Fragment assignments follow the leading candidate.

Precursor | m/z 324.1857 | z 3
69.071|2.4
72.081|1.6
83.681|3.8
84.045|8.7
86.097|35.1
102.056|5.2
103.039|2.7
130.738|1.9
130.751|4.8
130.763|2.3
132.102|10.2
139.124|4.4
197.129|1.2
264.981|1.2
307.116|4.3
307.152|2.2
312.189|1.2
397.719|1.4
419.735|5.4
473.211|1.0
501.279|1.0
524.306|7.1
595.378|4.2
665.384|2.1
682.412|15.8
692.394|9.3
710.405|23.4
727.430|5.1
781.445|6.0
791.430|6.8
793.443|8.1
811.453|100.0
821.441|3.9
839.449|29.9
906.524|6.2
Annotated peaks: y1 at 132.102 | b5 at 524.306 | b6^2+ at 312.189 | b7 at 710.405 | b8 at 839.449 | b7-18 at 692.394 | b8-18 at 821.441 | a7 at 682.412 | a8 at 811.453 | immonium V at 72.081 | immonium E-18 at 84.045 | immonium L/I at 86.097 | immonium E at 102.056
Best hit: GPRGRVSEL
Match probability: 98%
Mods: none
Intensity explained: 76%
Backbone bonds with an ion: 4 of 8
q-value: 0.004
Species: Homo sapiens

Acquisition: The sample was taken from Homo sapiens. Survey of the MHC class I immunopeptidome of primary high-grade serous ovarian cancer tumors to find tumor-specific antigens, including those from non-exonic and aberrantly expressed sequences. Each tumor was analysed separately, with some tumors injected twice; there are no treatment or control groups. Recorded for this sample: material: ovarian tumor tissue; clinical group: high-grade serous ovarian carcinoma; extract: MHC class I immunoprecipitated peptides (W6/32). Was there a digestion step? No, the peptides were measured without protease treatment. The spectra were recorded on Q Exactive HF.